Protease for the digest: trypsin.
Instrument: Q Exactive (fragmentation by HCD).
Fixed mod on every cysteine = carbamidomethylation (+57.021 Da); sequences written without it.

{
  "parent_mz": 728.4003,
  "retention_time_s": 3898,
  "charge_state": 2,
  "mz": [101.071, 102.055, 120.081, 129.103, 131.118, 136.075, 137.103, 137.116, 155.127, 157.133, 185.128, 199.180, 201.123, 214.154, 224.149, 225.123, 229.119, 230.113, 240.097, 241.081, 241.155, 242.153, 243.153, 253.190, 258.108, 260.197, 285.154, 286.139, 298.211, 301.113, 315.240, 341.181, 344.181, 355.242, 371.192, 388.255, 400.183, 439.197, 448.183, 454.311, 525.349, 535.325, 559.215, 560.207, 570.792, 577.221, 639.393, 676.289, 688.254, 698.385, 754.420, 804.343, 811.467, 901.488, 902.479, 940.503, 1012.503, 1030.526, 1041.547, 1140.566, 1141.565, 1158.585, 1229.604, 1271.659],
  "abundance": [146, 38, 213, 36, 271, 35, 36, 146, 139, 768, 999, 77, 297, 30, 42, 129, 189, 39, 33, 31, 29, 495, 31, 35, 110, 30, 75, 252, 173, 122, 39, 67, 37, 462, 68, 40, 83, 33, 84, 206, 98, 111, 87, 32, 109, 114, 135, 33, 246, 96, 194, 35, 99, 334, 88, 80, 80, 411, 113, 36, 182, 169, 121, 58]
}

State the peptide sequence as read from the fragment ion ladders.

The precursor is at m/z 728.4003, its charge is 2+, and its neutral mass is 1454.786 Da.

The y series goes from the C-terminus, and its starting value is water plus a proton (19.018):
y1 155.127: +136.109 = K(+8.01)
y3 355.242: +200.115 = possibly L/I + S, or T + V (order not shown)
y4 454.311: +99.069 = V
y5 525.349: +71.038 = A
y6 639.393: +114.044 = N
y7 754.420: +115.027 = D
y8 901.488: +147.068 = F
y9 1030.526: +129.038 = E
y10 1158.585: +128.059 = Q
y11 1271.659: +113.074 = L/I
Whole peptide (MH+) minus the last y ion: 184.13 = possibly A + L/I (order not shown)

b series read N-terminus first; origin at a proton (1.007):
b2 185.128: +184.121 = possibly A + L/I (order not shown)
b3 298.211: +113.083 = L/I

These steps get as far as [gap 184.121]LQEFDNAV[gap 200.115]K(+8.01), leaving the gaps open. Leu and Ile weigh the same, so both are written L.

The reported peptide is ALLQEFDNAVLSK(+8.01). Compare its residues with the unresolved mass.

184.121 = AL (calculated 184.121)
200.115 = LS (calculated 200.116)
Peptide mass: 1454.786 Da (calculated).

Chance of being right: 99%
Labelled peaks: 185.128 -> b2; 157.133 -> a2; 355.242 -> y3; 1030.526 -> y9; 901.488 -> y8; 201.123 -> int. LS; 120.081 -> imm(F); 454.311 -> y4; 754.420 -> y7; 1141.565 -> y10-NH3; 298.211 -> b3; 1158.585 -> y10; 137.116 -> y1-H2O; 101.071 -> imm(Q); 155.127 -> y1; 639.393 -> y6; 301.113 -> int. DNA; 258.108 -> int. QE; 570.792 -> y10-H2O^2; 525.349 -> y5; 448.183 -> int. FDNA; 400.183 -> int. DNAV; 285.154 -> int. NAV; 371.192 -> int. LQE; 1271.659 -> y11; 224.149 -> y2-H2O; 230.113 -> int. QE-CO; 102.055 -> imm(E); 1140.566 -> y10-H2O; 240.097 -> int. QE-H2O